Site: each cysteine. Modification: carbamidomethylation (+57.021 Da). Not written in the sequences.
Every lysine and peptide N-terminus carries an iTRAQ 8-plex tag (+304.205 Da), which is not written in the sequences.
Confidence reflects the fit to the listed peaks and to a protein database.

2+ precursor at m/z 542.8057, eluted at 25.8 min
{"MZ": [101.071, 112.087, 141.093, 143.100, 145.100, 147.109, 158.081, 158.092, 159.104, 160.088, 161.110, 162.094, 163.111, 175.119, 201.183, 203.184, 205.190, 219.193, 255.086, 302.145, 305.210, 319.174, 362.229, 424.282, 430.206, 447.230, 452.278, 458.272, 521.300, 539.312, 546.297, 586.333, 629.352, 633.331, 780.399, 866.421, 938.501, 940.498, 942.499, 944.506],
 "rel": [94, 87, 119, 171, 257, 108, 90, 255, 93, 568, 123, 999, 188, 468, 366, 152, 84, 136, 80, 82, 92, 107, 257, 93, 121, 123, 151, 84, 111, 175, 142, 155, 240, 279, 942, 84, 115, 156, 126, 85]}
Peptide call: FSVQGSR, very strong, 99%
Mass error: -1.0 ppm
Bonds covered: 5 of 6
Protein match: Amine oxidase [copper-containing] 3 (AOC3, Q16853)
Protein's organism: Homo sapiens
Measured neutral mass: 1083.597 Da
Annotation: y(1)+ 175.12, y(3)+ 319.17, y(4)+ 447.23, y(5)+ 546.30, y(6)+ 633.33, b(1)+ 452.28, b(2)+ 539.31, y(1)-NH3+ 158.09, y(3)-NH3+ 302.15, y(4)-NH3+ 430.21, b(2)-H2O+ 521.30, a(1)+ 424.28, Q immonium 101.07, R-NH3 immonium 112.09, intact tag 305.21

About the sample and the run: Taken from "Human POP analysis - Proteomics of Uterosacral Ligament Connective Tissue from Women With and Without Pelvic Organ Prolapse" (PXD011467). Organism(s): Homo sapiens. Experimental condition: material: uterosacral ligament connective tissue. Protein cleavage by trypsin. Source instrument: Q Exactive.